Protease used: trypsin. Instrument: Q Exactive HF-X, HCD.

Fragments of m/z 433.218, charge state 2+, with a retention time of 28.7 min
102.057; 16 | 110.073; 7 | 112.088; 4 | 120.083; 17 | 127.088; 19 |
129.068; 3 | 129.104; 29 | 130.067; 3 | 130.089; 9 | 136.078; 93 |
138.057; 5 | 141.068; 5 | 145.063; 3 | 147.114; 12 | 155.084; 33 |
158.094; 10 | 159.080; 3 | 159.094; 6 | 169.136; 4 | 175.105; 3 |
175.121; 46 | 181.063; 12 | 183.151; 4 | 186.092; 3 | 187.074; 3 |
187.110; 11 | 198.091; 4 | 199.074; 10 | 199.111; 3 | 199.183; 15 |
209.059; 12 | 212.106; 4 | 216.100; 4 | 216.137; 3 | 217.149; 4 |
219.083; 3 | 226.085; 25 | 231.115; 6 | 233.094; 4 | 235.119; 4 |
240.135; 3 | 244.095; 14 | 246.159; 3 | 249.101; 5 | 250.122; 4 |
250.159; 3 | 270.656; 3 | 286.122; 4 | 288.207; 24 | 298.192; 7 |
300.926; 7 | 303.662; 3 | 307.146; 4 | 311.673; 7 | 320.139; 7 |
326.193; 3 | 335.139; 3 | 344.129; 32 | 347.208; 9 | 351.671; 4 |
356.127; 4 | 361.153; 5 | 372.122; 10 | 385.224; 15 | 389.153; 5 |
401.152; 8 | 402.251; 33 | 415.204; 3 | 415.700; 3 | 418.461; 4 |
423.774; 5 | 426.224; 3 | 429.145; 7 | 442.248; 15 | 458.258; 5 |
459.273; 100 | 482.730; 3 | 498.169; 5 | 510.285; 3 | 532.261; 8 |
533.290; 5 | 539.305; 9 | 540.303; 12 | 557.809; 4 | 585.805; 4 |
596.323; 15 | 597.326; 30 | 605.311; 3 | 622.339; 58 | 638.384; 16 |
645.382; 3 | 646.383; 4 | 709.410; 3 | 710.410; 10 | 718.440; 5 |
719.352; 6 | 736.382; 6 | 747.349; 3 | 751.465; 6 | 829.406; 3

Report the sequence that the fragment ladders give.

From precursor m/z 433.218 and charge 2+, the neutral mass comes to 864.421 Da.

y ions in order from the C-terminus, measured from water plus a proton (19.018):
y1 175.121: +156.103 = R
y2 288.207: +113.086 = L/I
y3 402.251: +114.044 = N
y4 459.273: +57.022 = G
y5 622.339: +163.066 = Y
y6 736.382: +114.043 = N
Going from the last y ion to the whole peptide (MH+): 129.05 = E

It matches ENYGNIR, which is 864.409 Da by calculation. Telling L from I takes more than these masses.

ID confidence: 0.99
Peaks accounted for: 459.273 -> y4 | 136.078 -> imm(Y) | 622.339 -> y5 | 175.121 -> y1 | 402.251 -> y3 | 226.085 -> b2-H2O | 288.207 -> y2 | 102.057 -> a1 | 442.248 -> y4-NH3 | 385.224 -> y3-NH3 | 244.095 -> b2 | 158.094 -> y1-NH3 | 311.673 -> y5(2+) | 719.352 -> y6-NH3 | 736.382 -> y6 | 389.153 -> b3-H2O | 216.100 -> a2 | 112.088 -> imm(R-NH3) | 605.311 -> y5-NH3 | 335.139 -> internal NYG